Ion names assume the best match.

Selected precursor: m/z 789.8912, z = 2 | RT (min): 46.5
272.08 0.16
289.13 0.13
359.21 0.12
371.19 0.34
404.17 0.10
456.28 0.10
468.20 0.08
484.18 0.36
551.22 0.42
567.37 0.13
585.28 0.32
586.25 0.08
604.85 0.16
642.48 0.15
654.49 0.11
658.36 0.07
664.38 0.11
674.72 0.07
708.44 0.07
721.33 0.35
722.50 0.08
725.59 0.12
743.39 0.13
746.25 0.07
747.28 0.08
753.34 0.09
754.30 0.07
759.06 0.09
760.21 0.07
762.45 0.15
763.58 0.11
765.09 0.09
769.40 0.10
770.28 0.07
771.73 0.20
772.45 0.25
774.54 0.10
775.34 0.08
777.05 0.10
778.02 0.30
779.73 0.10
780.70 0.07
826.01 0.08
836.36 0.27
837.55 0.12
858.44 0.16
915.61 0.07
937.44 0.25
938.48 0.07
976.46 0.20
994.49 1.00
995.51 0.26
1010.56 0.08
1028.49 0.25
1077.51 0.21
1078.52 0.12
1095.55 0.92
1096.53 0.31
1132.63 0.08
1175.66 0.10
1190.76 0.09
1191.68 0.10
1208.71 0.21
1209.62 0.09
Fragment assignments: 289.13: y2 +NR, 404.17: y3 +D, 551.22: y4 +F, 664.38: y5 +L, 721.33: y6 +G, 836.36: y7 +D, 937.44: y8 +T, 994.49: y9 +G, 1095.55: y10 +T, 1208.71: y11 +I, 604.85: y11++, 654.49: y12++ +V, 272.08: b3 +GDV, 371.19: b4 +V, 484.18: b5 +I, 585.28: b6 +T, 743.39: b8 +GT, 858.44: b9 +D, 915.61: b10 +G, 1028.49: b11 +L, 1175.66: b12 +F, 976.46: y9-H2O, 1077.51: y10-H2O, 567.37: b6-H2O, 1010.56: b11-H2O, 456.28: a5, 586.25: b6 iso1, 722.50: y6 iso1, 837.55: y7 iso1, 938.48: y8 iso1, 995.51: y9 iso1, 1078.52: y10-H2O iso1, 1096.53: y10 iso1, 1209.62: y11 iso1
First choice: GDVVITGTDGLFDNR, confident, 99%
Modified residues: none
Theoretical neutral mass: 1577.7686 Da
Error: -0.4 ppm
Bonds covered: 11 of 14
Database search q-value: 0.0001
Protein: Protein phosphatase (Tb03.30P12.1240, Q57Z96)
Location: 241-255
Organism: Trypanosoma brucei
Order not shown by the fragments: G1-V3, N14-R15

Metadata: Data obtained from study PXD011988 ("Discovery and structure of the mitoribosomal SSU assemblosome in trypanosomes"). The origin of the sample is Trypanosoma brucei brucei TREU927. Sample details: strain: TREU927; material: affinity-purified mitoribosomal small subunit assembly intermediate. The protease here was trypsin. Measured on LTQ Orbitrap Elite. Expect fragment mass errors of up to 0.5 m/z.